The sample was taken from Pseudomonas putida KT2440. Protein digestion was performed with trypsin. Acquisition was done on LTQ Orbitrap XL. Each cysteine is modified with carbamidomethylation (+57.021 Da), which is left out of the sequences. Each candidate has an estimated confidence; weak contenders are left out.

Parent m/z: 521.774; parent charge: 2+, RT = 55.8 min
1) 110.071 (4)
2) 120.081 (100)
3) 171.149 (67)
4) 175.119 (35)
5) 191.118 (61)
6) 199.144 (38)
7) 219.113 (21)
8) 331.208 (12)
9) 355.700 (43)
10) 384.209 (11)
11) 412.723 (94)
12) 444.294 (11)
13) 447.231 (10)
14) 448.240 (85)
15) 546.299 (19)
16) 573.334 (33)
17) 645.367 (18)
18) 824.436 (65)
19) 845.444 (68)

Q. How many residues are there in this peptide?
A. Peptide length = 10 residues.

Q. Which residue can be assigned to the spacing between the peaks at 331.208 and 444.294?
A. The gap amounts to 113.086; the matching residue is leucine or isoleucine (L/I) at residue mass 113.084.

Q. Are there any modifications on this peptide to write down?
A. No modifications to list.

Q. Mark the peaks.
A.
y1 +R	175.119
y3 +GV	331.208
y4 +I	444.294
y5 +E	573.334
y6++ +H	355.700
y7++ +G	384.209
y8 +G	824.436
y8++	412.723
y9++ +A	448.240
b2 +FA	219.113
a2	191.118
imm H	110.071
imm F	120.081

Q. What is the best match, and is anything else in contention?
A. FAGGHEIGVR [0.98]

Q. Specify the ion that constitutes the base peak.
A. The peak at m/z 120.081 comes from imm F, that is, the immonium ion of phenylalanine.

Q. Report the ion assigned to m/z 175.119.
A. m/z 175.119 = y1; the last residue (R), charge 1+.

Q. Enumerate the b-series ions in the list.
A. b2.

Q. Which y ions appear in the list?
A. y1, y3, y4, y5, y6, y7, y8 and y9.